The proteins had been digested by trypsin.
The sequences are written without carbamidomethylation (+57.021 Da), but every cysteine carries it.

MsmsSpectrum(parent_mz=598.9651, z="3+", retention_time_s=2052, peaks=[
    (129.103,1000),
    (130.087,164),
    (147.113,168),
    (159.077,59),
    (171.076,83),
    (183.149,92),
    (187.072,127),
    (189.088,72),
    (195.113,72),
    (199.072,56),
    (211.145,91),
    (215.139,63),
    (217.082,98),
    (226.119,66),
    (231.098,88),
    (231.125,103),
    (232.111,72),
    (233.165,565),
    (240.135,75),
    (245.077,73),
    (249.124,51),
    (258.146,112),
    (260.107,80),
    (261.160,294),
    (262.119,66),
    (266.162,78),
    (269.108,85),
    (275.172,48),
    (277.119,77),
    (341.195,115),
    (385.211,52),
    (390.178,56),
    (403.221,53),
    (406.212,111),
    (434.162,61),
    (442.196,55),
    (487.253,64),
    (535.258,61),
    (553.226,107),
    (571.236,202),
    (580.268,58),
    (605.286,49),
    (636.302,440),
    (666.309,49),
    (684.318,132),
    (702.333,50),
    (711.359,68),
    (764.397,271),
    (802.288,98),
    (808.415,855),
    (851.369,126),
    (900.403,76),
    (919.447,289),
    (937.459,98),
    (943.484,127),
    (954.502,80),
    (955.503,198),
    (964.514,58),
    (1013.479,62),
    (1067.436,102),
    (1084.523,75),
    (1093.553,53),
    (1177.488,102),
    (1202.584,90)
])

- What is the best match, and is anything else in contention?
  ESDKEIESLKTEMQK (99%)

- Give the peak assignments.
  129.103 -> y1-H2O | 130.087 -> y1-NH3 | 147.113 -> y1 | 189.088 -> a2 | 199.072 -> b2-H2O | 217.082 -> b2 | 258.146 -> y2-NH3 | 275.172 -> y2 | 406.212 -> y3 | 442.196 -> b4-H2O | 535.258 -> y4 | 571.236 -> b5-H2O | 636.302 -> y5 | 684.318 -> b6-H2O | 702.333 -> b6 | 764.397 -> y6 | 900.403 -> b8-H2O | 964.514 -> y8 | 1013.479 -> b9-H2O | 1093.553 -> y9

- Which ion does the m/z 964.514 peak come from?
  The ion at m/z 964.514 is y8, corresponding to the last 8 residues (SLKTEMQK), charge 1+.